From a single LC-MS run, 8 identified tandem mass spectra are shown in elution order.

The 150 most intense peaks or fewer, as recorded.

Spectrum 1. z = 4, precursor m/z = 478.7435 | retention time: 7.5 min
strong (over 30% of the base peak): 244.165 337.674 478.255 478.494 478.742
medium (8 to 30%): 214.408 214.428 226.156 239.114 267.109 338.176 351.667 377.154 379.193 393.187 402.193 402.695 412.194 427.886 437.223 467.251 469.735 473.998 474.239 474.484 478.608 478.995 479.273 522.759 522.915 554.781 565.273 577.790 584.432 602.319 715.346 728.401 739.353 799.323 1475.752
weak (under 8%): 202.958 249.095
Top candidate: HEQK[+42.0106]HTLQQHQETPK at M+1 [near certain, 99%]
Monoisotopic mass: 1909.9395 Da
Protein match: FMR1-interacting protein NUFIP2 (NUFIP2, Q7Z417)
Organism: Homo sapiens
Annotation:
  226.16 y2-H2O
  239.11 a2
  244.17 y2
  249.10 b2-H2O
  267.11 b2
  351.67 b5²⁺
  377.15 b3-H2O
  393.19 b6-H2O²⁺
  402.19 b6²⁺
  402.70 b6²⁺+i
  437.22 b10³⁺
  474.00 precursor-H2O⁴⁺
  474.24 precursor-NH3⁴⁺
  478.49 precursor⁴⁺
  478.74 precursor⁴⁺+i
  479.00 precursor⁴⁺+2i
  522.76 b8²⁺
  522.92 b12³⁺
  554.78 y9²⁺
  565.27 b4
  577.79 b9-H2O²⁺
  602.32 y5

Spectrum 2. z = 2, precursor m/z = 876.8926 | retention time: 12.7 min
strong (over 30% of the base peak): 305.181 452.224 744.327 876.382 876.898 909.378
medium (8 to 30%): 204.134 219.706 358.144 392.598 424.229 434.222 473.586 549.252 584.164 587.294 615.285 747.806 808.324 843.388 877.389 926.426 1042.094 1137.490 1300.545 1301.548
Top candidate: SK[+42.0106]GHYEVTGSDDETGK at M+1 [near certain, 99%]
Monoisotopic mass: 1750.7646 Da
Protein match: Neuroblast differentiation-associated protein AHNAK (AHNAK, Q09666)
Organism: Homo sapiens
Annotation:
  204.13 y2
  305.18 y3
  424.23 a4
  434.22 y4
  452.22 b4
  549.25 y5
  587.29 a5
  615.29 b5
  744.33 b6
  808.32 y8
  843.39 b7
  876.38 precursor²⁺
  909.38 y9
  926.43 b8-H2O
  1137.49 y11
  1300.55 y12
  1301.55 y12+i

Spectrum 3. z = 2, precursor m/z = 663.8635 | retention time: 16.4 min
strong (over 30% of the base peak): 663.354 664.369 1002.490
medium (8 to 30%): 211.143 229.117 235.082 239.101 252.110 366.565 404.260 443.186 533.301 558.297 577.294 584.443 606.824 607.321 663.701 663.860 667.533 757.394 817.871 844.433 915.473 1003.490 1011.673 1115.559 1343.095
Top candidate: LPISASHSSK[+42.0106]TR at M+1 [near certain, 99%]
Monoisotopic mass: 1324.7099 Da
Protein match: Nuclear pore complex protein Nup98-Nup96 (NUP98, P52948)
Organism: Homo sapiens
Annotation:
  211.14 b2
  533.30 y4
  558.30 y10²⁺
  606.82 y11²⁺
  607.32 y11²⁺+i
  757.39 y6
  844.43 y7
  915.47 y8
  1002.49 y9
  1003.49 y9+i
  1115.56 y10

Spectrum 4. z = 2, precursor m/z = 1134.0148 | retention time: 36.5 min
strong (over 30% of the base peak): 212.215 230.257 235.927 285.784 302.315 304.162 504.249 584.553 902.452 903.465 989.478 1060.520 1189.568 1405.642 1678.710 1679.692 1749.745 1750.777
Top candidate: M[+15.9949]AAGK[+42.0106]ASGESEEASPSLTAEER at M+1 [very likely, 90%]
Monoisotopic mass: 2265.0067 Da
Protein match: Lysine-specific demethylase 6A (KDM6A, O15550)
Organism: Homo sapiens
Annotation:
  304.16 y2
  504.25 y4
  902.45 y8
  989.48 y9
  1060.52 y10
  1189.57 y11
  1405.64 y13
  1678.71 y16
  1749.75 y17

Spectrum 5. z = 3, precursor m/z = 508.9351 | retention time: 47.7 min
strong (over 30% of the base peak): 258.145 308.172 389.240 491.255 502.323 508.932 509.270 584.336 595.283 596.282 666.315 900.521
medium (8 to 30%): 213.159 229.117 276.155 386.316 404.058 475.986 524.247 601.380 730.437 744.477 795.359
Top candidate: K[+42.0106]HTDAAEEVLLEK [near certain, 99%]
Monoisotopic mass: 1523.7831 Da
Precursor error: +0.2 ppm
Protein match: 3-hydroxyisobutyryl-CoA hydrolase, mitochondrial (HIBCH, Q6NVY1)
Organism: Homo sapiens
Specificity: one end was not made by the enzyme
Annotation:
  213.16 int(VL)
  229.12 int(EV)
  258.15 y2-H2O
  276.16 y2
  308.17 b2
  389.24 y3
  502.32 y4
  508.93 precursor³⁺
  509.27 precursor³⁺+i
  524.25 b4
  595.28 b5
  596.28 b5+i
  666.32 b6
  730.44 y6
  795.36 b7

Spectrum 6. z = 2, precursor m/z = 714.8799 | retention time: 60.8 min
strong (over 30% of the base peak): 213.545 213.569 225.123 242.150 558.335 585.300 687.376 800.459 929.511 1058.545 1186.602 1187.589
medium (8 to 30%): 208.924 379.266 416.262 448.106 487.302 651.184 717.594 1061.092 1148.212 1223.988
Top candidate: AK[+42.0106]QEELEAALQR at M+1 [near certain, 99%]
Monoisotopic mass: 1426.7416 Da
Protein match: Keratin, type II cytoskeletal 7 (KRT7, P08729)
Organism: Homo sapiens
Annotation:
  225.12 b2-NH3
  242.15 b2
  416.26 y3
  487.30 y4
  558.34 y5
  585.30 y10-NH3²⁺
  687.38 y6
  800.46 y7
  929.51 y8
  1058.55 y9
  1186.60 y10

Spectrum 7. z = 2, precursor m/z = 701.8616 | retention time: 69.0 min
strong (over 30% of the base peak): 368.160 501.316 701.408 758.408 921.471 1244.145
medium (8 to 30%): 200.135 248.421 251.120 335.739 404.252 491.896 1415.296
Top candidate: GFYIYQEGVK[+42.0106]R at M+1 [very likely, 90%]
Monoisotopic mass: 1400.7089 Da
Protein match: Trifunctional enzyme subunit alpha, mitochondrial (HADHA, P40939)
Organism: Homo sapiens
Annotation:
  368.16 b3
  501.32 y4
  758.41 y6
  921.47 y7

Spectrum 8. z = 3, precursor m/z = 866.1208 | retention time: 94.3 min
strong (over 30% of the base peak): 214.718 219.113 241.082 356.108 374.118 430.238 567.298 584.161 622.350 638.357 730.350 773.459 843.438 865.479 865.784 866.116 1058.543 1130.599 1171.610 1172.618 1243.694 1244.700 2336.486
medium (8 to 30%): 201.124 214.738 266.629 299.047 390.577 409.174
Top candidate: FAANPNQNK[+42.0106]NVALLSQLYHSPAR at M+1 [very likely, 85%]
Monoisotopic mass: 2594.3354 Da
Protein match: ELAV-like protein 1 (ELAVL1, Q15717)
Organism: Homo sapiens
Annotation:
  219.11 b2
  430.24 y4
  567.30 y5
  730.35 y6
  843.44 y7
  865.78 precursor³⁺
  866.12 precursor³⁺+i
  1058.54 y9
  1171.61 y10
  1172.62 y10+i

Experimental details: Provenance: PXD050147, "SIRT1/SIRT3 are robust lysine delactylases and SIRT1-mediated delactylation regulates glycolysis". Taxonomy: Homo sapiens. Sample details: strain: HepG2; material: cells; health: hepatoblastoma; genotype: wild type; extract: lysine acetylation peptide enrichment (pan anti-Kac). Proteolytic enzyme: trypsin. Fragmentation by HCD; spectra measured on Q Exactive HF.